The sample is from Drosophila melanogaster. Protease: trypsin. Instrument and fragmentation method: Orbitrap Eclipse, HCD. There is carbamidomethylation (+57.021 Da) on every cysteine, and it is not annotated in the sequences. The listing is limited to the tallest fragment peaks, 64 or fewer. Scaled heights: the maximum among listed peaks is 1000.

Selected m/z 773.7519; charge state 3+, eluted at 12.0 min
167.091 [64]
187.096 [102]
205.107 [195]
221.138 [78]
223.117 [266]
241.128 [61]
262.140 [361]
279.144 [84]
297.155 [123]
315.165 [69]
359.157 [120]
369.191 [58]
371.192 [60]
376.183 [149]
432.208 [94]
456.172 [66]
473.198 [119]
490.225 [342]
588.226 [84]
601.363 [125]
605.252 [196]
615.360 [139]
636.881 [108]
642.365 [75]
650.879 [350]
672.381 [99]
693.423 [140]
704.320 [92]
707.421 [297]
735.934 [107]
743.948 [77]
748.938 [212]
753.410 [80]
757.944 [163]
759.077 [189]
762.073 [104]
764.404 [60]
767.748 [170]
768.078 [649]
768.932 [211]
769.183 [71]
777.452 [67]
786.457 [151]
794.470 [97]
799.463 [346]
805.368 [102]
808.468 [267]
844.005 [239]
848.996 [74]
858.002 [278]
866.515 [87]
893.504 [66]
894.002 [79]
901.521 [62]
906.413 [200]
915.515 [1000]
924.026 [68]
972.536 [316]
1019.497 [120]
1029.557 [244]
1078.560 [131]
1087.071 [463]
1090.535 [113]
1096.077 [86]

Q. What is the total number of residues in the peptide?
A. Peptide length = 20 residues.

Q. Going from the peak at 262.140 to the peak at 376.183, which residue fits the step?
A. The match is asparagine (N): gap 114.043, residue mass 114.043.

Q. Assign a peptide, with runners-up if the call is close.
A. LVRRKTCTTLALTTVDNNDK
Posterior probability: 0.99

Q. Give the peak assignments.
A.
  262.140 y2
  359.157 y3-NH3
  376.183 y3
  473.198 y4-NH3
  490.225 y4
  588.226 y5-NH3
  605.252 y5
  615.360 b10++
  642.365 b11-NH3++
  650.879 b11++
  704.320 y6
  707.421 b12++
  748.938 b13-H2O++
  757.944 b13++
  767.748 p-H2O+++
  768.078 p-NH3+++
  799.463 b14-H2O++
  805.368 y7
  808.468 b14++
  848.996 b15-H2O++
  858.002 b15++
  906.413 y8
  915.515 b16++
  972.536 b17++
  1019.497 y9
  1029.557 b18++
  1078.560 b19-NH3++
  1087.071 b19++
  1090.535 y10

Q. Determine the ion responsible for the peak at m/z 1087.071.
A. m/z 1087.071 is labelled b19++, which refers to the first 19 residues (LVRRKTCTTLALTTVDNND), charge 2+.

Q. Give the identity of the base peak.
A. m/z 915.515: b16++, the first 16 residues (LVRRKTCTTLALTTVD), charge 2+.